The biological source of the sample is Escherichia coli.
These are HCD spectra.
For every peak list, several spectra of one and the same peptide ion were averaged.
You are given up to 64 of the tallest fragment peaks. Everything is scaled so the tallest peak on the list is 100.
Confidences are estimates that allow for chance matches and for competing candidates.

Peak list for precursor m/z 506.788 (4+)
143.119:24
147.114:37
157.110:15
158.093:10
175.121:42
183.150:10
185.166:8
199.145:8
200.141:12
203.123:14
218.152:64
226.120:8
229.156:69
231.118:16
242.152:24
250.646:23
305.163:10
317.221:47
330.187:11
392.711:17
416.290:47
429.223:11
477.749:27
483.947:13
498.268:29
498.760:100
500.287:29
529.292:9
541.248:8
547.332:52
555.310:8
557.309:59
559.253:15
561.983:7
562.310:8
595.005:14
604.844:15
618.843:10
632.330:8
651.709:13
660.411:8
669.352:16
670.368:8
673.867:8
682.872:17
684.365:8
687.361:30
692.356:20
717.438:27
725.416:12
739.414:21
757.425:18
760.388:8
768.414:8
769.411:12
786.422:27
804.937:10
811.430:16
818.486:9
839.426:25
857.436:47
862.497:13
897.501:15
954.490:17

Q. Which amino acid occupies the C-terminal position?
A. Lysine, i.e. K.

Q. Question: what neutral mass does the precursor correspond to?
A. 2023.123 Da, found by subtracting 1.00728 from the m/z and multiplying the difference by 4.

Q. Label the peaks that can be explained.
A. 147.114 (y1 +K), 218.152 (y2 +A), 317.221 (y3 +V), 416.290 (y4 +V), 547.332 (y5 +M), 660.411 (y6 +L), 717.438 (y7 +G), 818.486 (y8 +T), 561.983 (y15(3+)), 595.005 (y16(3+) +V), 651.709 (y18(3+) +GI), 242.152 (b3 +AGI), 862.497 (b8), 682.872 (b13(2+)), 739.414 (b14(2+) +L), 804.937 (b15(2+) +M), 200.141 (y2-18), 673.867 (b13-18(2+)), 330.187 (int MVV), 562.310 (y15(3+) M+1)

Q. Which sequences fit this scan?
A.
- AGIVHRLDKDTTGLMVVAK, near certain